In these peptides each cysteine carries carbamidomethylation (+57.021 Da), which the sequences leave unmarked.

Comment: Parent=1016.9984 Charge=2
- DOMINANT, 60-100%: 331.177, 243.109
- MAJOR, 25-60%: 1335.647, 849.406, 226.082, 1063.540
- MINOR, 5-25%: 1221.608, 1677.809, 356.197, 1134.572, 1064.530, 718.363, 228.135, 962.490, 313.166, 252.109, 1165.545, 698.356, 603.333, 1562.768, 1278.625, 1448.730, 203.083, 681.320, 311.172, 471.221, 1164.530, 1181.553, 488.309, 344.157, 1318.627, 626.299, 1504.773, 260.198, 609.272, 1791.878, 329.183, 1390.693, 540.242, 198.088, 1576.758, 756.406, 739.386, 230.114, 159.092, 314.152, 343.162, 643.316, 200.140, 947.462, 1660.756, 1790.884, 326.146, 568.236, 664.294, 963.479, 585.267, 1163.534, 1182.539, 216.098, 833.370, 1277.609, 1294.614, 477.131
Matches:
1. NQIDNLNSATIMDDDLIK, probability 0.99
Mods: none; Theoretical neutral mass: 2031.9783 Da; Cleavages seen: 14 of 17; Observed mass: 2031.982 Da; Order not shown by the fragments: N1-Q2, D15-L16, I17-K18
Fragment ions:
* 200.14 = internal-NL-CO
* 226.08 = b2-NH3
* 228.14 = internal-NL
* 243.11 = b2
* 260.20 = y2
* 343.16 = internal-IDN
* 356.20 = b3
* 471.22 = b4
* 477.13 = internal-MDDD
* 488.31 = y4
* 568.24 = b5-NH3
* 585.27 = b5
* 603.33 = y5
* 681.32 = b6-NH3
* 698.36 = b6
* 718.36 = y6
* 849.41 = y7
* 962.49 = y8
* 1063.54 = y9
* 1134.57 = y10
* 1221.61 = y11
* 1318.63 = y12-NH3
* 1335.65 = y12
* 1448.73 = y13
* 1562.77 = y14
* 1677.81 = y15
* 1790.88 = y16
* 1791.88 = y16 M+1

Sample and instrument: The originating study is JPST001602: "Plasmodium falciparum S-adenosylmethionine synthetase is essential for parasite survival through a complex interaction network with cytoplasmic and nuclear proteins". Recorded for this sample: organism: Plasmodium falciparum; strain: NF54; extract: streptavidin pull-down of biotinylated proteins; method: nanoLC-MS/MS Orbitrap Exploris 480 DDA positive mode. Digest: trypsin. Peptides were fragmented with HCD.